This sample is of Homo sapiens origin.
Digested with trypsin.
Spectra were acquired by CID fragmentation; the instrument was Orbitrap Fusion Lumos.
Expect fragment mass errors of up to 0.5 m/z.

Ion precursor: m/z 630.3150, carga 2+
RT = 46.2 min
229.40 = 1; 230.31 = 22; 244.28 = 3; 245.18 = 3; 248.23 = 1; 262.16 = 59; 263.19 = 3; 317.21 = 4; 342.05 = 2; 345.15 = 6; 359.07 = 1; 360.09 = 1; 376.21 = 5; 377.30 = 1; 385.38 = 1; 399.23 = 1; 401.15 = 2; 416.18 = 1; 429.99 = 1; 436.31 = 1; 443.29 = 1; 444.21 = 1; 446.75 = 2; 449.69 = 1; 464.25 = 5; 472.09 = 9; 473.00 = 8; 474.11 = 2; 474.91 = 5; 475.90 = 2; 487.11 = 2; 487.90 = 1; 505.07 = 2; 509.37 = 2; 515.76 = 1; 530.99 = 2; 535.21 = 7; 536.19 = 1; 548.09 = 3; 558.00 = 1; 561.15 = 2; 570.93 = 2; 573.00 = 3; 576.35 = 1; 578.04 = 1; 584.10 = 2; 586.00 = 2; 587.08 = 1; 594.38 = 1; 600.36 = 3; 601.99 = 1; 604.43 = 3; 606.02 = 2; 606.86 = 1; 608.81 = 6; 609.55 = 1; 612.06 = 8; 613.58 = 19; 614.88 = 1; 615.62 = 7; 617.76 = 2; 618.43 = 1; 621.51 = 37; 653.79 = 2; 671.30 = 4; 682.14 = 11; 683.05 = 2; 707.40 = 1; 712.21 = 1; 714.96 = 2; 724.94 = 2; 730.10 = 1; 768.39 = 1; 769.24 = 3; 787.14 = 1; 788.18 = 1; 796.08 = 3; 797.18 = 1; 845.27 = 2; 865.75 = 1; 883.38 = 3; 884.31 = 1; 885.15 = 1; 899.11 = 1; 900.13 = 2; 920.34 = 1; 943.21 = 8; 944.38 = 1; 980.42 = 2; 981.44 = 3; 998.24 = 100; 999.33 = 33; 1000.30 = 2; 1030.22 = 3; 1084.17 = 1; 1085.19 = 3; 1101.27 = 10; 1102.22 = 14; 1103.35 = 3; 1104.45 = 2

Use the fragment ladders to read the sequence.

The precursor sits at m/z 630.3150 with charge 2+, so the neutral mass is 1258.615 Da.

b series read N-terminus first; origin at a proton (1.007):
b1 317.21: +316.20 = S with the terminal +229.16
b2 464.25: +147.04 = F
b3 535.21: +70.96 = A
b4 682.14: +146.93 = F
b5 769.24: +87.10 = S
b6 883.38: +114.14 = N
b7 998.24: +114.86 = D
Step from the last b ion to MH+ less water: 243.37 = a gap that may be D + Q, or E + N, or G + W, or R + S (this step gives no order)

Result: [TMT6plex]-SFAFSND[243.37], incomplete where a mass is shown.

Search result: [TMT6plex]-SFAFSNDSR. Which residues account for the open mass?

Gap 243.37 -> SR (243.133)
Peptide mass: 1258.615 Da (calculated).

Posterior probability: 99%
Matched peaks: y(2)-NH3 (245.18), y(2) (262.16), b(1) (317.21), b(2) (464.25), y(8) 2+ (472.09), b(3) (535.21), b(3) iso1 (536.19), precursor-H2O 2+ (621.51), b(4) (682.14), b(4) iso1 (683.05), b(5) (769.24), b(6) (883.38), b(6) iso1 (884.31), y(8) (943.21), y(8) iso1 (944.38), b(7)-H2O (980.42), b(7)-NH3 (981.44), b(7) (998.24), b(7) iso1 (999.33)